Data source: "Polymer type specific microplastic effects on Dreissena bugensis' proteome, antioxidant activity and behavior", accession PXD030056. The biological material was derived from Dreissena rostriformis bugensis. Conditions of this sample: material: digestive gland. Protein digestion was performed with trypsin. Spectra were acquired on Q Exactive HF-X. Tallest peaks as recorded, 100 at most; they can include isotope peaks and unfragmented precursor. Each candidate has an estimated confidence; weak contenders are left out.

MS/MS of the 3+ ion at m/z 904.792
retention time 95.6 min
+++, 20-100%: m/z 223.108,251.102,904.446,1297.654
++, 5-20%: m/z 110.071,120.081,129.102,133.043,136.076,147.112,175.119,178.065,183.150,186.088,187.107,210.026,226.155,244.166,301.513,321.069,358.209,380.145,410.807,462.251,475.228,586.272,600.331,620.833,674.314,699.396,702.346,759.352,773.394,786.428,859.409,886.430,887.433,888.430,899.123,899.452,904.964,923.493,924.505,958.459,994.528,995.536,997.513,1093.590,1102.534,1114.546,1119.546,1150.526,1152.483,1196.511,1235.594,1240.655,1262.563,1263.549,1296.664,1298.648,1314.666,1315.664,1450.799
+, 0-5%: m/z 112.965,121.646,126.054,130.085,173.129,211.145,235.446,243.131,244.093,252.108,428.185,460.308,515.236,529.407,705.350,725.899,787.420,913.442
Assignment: KPTTDMNVASGC(+57.02)PLFVAHSVLENPK [99%]
Modifications: carbamidomethylation on C12
Calculated monoisotopic mass: 2711.3411 Da
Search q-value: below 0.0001
Observed mass: 2711.354 Da
Assignments: 994.528 y9, 244.166 y2, 129.102 y1-H2O, 923.493 y8, 887.433 b8, 958.459 b9, 133.043 immonium C(cam), 786.428 y7, 1262.563 b12, 1093.590 y10, 147.112 y1, 1450.799 y13, 226.155 b2, 120.081 immonium F, 1240.655 y11, 888.430 b8 13C, 358.209 y3, 1235.594 y23-NH3(2+), 886.430 b17-H2O(2+), 995.536 y9 13C, 110.071 immonium H, 899.452 prec-NH3(3+) 13C, 899.123 prec-NH3(3+), 674.314 b6, 462.251 y8(2+), 1102.534 b11, 600.331 y5, 699.396 y6, 620.833 y11(2+), 130.085 y1-NH3, 725.899 y13(2+)